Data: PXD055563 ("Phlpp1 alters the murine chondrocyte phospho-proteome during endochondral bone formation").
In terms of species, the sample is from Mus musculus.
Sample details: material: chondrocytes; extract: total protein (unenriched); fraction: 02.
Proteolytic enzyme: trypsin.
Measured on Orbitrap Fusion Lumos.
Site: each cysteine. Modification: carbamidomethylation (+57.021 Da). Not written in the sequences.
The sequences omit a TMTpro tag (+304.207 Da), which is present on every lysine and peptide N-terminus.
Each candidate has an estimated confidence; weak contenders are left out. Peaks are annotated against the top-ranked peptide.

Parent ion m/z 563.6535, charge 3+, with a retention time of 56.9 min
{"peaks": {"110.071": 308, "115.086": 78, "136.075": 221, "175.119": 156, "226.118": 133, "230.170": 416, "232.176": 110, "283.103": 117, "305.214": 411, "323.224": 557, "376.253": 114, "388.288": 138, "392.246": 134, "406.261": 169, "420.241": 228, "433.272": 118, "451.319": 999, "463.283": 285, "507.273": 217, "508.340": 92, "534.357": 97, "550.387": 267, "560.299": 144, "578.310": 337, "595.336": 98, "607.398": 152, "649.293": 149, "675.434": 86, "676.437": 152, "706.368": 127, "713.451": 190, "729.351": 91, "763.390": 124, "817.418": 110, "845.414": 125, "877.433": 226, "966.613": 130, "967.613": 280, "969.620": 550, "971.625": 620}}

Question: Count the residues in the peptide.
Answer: 10 residues long.

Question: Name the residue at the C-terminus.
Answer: Lysine, i.e. K.

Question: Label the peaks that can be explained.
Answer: y(1) (451.319), intact tag (305.214), b(3) (578.310), y(2) (550.387), b(1) (420.241), b(6) (877.433), immonium Y (136.075), b(2) (507.273), y(3) (713.451), b(3)-H2O (560.299), a(1) (392.246), b(4) (706.368), b(5) (763.390)

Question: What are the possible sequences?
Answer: N[Deamidated]SAQGNVYVK [99%]

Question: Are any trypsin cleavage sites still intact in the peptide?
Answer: No missed cleavages.

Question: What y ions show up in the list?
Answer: y1, y2 and y3.

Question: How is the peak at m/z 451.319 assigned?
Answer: m/z 451.319, ion y(1), the last residue (K), charge 1+.